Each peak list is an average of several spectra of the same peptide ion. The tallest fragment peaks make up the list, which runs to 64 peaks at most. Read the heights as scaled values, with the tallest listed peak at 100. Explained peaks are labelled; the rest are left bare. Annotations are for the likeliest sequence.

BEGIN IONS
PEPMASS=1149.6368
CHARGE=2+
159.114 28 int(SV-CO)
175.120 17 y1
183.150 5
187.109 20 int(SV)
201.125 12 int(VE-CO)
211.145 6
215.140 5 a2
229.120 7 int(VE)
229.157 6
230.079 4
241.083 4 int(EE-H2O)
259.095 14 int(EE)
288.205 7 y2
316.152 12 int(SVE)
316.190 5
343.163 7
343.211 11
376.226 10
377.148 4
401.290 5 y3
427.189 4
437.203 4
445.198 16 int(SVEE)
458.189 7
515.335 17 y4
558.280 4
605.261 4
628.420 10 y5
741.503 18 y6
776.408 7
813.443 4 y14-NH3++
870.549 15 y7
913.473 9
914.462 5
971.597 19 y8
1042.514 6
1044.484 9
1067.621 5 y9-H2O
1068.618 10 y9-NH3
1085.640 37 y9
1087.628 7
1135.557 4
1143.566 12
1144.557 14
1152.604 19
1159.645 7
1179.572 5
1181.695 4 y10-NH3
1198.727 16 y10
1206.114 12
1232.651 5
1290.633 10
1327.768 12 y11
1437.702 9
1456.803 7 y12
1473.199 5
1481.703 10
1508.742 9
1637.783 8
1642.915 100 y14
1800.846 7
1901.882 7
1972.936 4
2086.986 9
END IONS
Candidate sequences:
- ELREKSVEELNTELLNLLR (prob. 0.99)
Modifications: none
Molecular formula: C99H172N28O34
Bonds covered: 13 of 18
Protein: Large ribosomal subunit protein uL29 (rpmC, P0A7M6)
Taxon: Escherichia coli

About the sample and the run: Biological source: Escherichia coli. Fragmentation: HCD.